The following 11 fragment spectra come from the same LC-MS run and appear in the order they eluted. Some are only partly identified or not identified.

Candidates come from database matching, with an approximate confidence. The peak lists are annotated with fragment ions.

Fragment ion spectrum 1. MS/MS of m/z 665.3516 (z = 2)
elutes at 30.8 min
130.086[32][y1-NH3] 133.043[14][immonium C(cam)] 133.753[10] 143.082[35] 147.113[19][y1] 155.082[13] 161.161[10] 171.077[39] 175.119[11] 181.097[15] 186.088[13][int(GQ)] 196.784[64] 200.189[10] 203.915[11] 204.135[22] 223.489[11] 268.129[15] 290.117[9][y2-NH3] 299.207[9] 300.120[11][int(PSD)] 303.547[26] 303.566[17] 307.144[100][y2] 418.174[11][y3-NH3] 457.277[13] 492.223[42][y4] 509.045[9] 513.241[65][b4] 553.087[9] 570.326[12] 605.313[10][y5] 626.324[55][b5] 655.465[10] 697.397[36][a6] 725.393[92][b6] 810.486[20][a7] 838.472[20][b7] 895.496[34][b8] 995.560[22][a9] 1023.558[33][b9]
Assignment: [Carbamidomethyl]-RPSDIVIGQC[Carbamidomethyl]K
Confidence: possible
Also possible: RPSD[Carbamidomethyl]IVIGQC[Carbamidomethyl]K (unlikely)
Neutral mass: 1328.689 Da

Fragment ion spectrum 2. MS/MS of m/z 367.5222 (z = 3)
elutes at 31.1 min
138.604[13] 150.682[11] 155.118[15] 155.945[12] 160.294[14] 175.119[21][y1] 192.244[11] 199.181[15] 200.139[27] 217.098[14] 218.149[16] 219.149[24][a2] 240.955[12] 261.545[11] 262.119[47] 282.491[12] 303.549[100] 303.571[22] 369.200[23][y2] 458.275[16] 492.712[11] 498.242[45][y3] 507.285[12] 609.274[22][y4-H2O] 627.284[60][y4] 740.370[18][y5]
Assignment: VFNLEEH[Carbamidomethyl]R
Confidence: likely
Neutral mass: 1099.545 Da

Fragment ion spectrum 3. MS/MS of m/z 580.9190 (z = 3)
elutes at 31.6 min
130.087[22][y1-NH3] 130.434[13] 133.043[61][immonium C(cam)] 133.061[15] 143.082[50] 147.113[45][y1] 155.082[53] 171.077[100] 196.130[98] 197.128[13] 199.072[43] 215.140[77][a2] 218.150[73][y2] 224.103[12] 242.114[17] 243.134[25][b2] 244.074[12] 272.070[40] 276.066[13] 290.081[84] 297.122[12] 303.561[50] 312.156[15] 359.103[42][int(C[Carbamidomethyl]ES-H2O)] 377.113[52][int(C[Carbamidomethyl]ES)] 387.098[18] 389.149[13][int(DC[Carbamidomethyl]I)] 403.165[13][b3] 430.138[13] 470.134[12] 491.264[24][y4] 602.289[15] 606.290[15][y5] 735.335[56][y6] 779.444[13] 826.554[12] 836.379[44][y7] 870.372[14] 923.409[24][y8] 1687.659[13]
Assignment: IEC[Carbamidomethyl]ESAQSTEDC[Carbamidomethyl]IAK
Confidence: confident
Molecular formula: C68H113N19O30S2; Theoretical neutral mass: 1739.7342 Da; Neutral mass: 1739.735 Da

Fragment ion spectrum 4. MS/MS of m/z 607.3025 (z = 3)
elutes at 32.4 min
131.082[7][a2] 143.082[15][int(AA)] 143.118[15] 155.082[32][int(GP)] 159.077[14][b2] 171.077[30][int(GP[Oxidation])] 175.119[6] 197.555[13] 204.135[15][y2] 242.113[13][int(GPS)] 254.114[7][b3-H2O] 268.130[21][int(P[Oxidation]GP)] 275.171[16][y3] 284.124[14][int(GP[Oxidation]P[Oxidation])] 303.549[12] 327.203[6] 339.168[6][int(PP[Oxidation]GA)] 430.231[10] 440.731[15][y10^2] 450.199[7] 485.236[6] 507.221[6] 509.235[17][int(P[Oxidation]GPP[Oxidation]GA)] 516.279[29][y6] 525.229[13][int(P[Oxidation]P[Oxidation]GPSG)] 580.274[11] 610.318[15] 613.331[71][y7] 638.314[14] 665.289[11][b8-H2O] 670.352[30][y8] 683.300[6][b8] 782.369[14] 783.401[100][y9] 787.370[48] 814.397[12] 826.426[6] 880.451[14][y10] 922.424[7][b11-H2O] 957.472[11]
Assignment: TGP[Oxidation]P[Oxidation]GPSGISGPP[Oxidation]GPP[Oxidation]GAAGK
Confidence: unlikely
Also possible: TGPP[Oxidation]GP[Oxidation]SGISGPP[Oxidation]GPP[Oxidation]GAAGK (unlikely)
Neutral mass: 1818.886 Da

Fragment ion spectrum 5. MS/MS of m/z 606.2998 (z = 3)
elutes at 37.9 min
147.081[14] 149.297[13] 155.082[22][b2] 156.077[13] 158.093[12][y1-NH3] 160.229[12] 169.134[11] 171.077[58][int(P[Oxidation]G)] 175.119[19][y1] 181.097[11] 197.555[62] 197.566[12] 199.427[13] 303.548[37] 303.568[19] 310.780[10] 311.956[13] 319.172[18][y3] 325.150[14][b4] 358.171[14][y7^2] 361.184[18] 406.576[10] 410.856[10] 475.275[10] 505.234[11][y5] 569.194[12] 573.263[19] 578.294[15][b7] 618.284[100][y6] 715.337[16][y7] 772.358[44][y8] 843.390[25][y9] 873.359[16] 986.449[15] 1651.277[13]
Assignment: GPP[Oxidation]GPVGP[Oxidation]P[Oxidation]GLAGPP[Oxidation]GESGR
Confidence: likely
Neutral mass: 1815.878 Da

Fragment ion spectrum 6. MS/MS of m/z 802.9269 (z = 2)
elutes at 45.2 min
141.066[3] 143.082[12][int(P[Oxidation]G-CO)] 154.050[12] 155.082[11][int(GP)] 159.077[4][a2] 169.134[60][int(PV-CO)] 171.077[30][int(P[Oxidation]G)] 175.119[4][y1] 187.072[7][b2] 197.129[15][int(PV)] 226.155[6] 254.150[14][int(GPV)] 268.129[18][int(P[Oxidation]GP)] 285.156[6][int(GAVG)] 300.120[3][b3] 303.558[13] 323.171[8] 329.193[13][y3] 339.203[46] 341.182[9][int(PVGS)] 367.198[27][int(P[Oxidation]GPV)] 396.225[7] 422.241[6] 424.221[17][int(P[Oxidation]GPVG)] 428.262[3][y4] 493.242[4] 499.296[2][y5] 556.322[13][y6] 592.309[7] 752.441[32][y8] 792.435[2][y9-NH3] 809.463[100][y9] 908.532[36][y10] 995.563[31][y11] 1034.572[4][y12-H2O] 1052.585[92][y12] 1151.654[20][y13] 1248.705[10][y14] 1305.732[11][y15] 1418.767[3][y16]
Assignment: GEP[Oxidation]GPVGSVGPVGAVGPR
Confidence: probable
Molecular formula: C69H113N21O23; Theoretical neutral mass: 1603.8318 Da; Species: Equus caballus; Neutral mass: 1603.839 Da

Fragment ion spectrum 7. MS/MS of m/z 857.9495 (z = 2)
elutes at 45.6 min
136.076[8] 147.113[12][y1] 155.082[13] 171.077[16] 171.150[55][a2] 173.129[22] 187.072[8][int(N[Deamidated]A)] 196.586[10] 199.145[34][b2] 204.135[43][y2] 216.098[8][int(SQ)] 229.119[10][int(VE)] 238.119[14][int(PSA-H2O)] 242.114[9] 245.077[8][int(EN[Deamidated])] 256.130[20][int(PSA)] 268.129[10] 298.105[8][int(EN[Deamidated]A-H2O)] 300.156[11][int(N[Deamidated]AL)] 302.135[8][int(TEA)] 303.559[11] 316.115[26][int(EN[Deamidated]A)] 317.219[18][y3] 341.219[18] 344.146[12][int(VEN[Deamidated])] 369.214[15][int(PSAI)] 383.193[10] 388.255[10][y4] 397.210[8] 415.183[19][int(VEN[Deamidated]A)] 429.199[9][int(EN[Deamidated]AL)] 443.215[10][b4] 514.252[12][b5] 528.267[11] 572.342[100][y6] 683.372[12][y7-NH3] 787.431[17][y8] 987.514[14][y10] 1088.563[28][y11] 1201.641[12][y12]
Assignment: VVEN[Deamidated]ALTEASQPSAIGK
Confidence: confident
Molecular formula: C73H123N19O28; Theoretical neutral mass: 1713.8785 Da; Species: Equus caballus; Neutral mass: 1713.884 Da

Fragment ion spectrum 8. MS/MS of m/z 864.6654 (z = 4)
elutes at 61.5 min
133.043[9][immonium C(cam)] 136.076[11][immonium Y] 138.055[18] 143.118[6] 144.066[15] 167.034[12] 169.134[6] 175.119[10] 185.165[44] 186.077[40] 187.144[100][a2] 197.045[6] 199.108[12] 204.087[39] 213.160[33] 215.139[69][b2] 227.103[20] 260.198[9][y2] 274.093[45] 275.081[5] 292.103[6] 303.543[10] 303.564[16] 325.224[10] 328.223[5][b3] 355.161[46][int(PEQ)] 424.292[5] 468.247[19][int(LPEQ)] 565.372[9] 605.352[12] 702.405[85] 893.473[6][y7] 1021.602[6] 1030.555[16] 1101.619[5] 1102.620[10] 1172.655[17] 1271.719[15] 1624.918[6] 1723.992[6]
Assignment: TILPEQIC[Carbamidomethyl]NAEEDDDSTLEHLHLENNYIK picked at isotope +2
Confidence: possible
Neutral mass: 3454.632 Da (M+2 peak)

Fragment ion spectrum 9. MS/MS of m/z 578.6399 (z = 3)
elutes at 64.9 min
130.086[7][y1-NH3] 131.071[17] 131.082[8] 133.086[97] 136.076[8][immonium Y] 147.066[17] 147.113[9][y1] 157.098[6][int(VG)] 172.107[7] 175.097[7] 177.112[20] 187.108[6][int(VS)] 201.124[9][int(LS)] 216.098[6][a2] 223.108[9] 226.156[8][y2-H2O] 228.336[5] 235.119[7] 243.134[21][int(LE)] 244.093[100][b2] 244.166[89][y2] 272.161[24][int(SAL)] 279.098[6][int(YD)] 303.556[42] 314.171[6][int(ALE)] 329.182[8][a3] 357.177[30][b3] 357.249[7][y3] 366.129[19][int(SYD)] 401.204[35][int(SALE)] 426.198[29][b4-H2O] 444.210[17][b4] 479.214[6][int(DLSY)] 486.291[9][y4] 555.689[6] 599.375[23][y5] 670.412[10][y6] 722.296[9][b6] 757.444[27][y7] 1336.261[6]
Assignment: [Carbamidomethyl]-ADLSYDVGVSALEIPK
Confidence: likely
Neutral mass: 1732.898 Da

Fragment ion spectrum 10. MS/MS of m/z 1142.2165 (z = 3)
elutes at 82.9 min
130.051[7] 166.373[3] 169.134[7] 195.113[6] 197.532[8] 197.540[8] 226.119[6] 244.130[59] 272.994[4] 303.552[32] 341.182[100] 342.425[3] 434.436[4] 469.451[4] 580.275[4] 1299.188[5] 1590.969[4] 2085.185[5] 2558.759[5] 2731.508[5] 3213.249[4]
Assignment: unidentified
Neutral mass: 3423.628 Da

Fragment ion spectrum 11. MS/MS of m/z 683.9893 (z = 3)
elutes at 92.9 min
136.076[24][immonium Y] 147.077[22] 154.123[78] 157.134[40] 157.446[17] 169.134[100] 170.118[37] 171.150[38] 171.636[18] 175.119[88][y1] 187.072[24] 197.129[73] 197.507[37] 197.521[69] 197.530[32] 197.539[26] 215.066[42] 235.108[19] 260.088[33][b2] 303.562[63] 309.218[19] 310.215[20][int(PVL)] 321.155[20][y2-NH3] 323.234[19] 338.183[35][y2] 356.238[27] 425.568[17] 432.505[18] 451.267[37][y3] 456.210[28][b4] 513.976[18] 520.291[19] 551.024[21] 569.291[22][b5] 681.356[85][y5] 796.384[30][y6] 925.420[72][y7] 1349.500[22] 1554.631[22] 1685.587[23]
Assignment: [Carbamidomethyl]-DSPVLFDFFEDTELYR
Confidence: likely
Also possible: D[Carbamidomethyl]SPVLFDFFEDTELYR (unlikely)
Neutral mass: 2048.946 Da

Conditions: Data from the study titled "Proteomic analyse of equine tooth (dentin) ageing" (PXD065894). Taxonomy: Equus caballus. The protease used was trypsin. The peptides were measured on Q Exactive HF.